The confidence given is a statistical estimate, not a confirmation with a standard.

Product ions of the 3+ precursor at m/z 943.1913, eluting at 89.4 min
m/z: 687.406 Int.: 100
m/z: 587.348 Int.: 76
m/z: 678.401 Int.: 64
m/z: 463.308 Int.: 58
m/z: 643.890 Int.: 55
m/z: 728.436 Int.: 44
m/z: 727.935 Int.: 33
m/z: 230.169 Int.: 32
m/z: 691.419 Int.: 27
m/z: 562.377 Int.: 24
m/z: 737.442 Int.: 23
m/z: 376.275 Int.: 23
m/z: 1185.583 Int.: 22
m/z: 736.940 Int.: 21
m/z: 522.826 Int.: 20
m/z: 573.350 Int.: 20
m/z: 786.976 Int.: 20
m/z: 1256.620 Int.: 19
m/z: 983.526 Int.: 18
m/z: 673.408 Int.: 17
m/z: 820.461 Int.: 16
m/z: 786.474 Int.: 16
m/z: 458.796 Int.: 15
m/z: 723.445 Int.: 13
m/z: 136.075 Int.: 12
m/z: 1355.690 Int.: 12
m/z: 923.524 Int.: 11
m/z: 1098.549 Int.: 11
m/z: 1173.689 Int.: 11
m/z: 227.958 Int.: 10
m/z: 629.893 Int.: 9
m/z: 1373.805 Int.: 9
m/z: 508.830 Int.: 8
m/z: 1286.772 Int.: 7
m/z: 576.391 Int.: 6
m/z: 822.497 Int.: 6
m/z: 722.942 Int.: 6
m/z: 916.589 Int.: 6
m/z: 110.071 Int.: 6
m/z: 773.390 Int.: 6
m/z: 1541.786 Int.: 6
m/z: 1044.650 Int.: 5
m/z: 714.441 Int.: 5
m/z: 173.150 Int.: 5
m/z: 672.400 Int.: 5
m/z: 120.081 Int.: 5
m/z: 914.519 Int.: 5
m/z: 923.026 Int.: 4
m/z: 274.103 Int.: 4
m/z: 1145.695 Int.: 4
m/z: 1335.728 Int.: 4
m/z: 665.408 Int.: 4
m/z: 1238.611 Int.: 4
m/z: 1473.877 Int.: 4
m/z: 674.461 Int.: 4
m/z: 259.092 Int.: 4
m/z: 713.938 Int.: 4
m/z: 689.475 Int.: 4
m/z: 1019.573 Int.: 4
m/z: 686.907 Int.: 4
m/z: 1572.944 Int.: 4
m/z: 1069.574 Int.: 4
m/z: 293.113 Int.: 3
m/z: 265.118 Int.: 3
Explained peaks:
y1 +K(+229.16): 376.275
y2 +S: 463.308
y3 +V: 562.377
y4 +E: 691.419
y5 +E: 820.461
y6 +Y: 983.526
y7 +D: 1098.549
y8 +S: 1185.583
y9 +A: 1256.620
y10 +V: 1355.690
y12 +SV: 1541.786
b2 +(+229.16)-SK(+229.16): 674.461
b4 +LE: 916.589
b4²⁺: 458.796
b5 +Q: 1044.650
b5²⁺: 522.826
b6 +E: 1173.689
b6²⁺: 587.348
b7 +L: 1286.772
b7²⁺: 643.890
b8 +S: 1373.805
b8²⁺: 687.406
b9²⁺ +V: 736.940
b10²⁺ +V: 786.474
b13²⁺ +ASD: 923.026
y4-H2O: 673.408
y9-H2O: 1238.611
b8-H2O²⁺: 678.401
b9-H2O²⁺: 727.935
a6: 1145.695
internal-EE: 259.092
internal-YE-CO: 265.118
internal-ASD: 274.103
internal-YE: 293.113
imm. Y: 136.075
whole tag: 230.169
b9-H2O²⁺ 13C: 728.436
b9²⁺ 13C: 737.442
b10²⁺ 13C: 786.976
Call: (+229.16)-SK(+229.16)LEQELSVVASDYEEVSK(+229.16)
Probability: 0.99
Modified residues: a TMT 6/10/11-plex tag on the N-terminus, a TMT 6/10/11-plex tag on K2 and a TMT 6/10/11-plex tag on K19; Intensity explained: 84%; Source protein: Paramyosin, long form (Prm, P35415); Taxon: Drosophila melanogaster

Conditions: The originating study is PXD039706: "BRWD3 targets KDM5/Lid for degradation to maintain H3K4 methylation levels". The sample is from Drosophila melanogaster. Experimental condition: material: embryos; time: 18-24 h after egg laying; extract: anti-HA immunoprecipitation; mixed conditions: BRWD3-HA IP and Oregon-R control IP, 3 replicates each. Digestion: trypsin. The mass spectrometer used was Orbitrap Fusion, with HCD as the fragmentation method.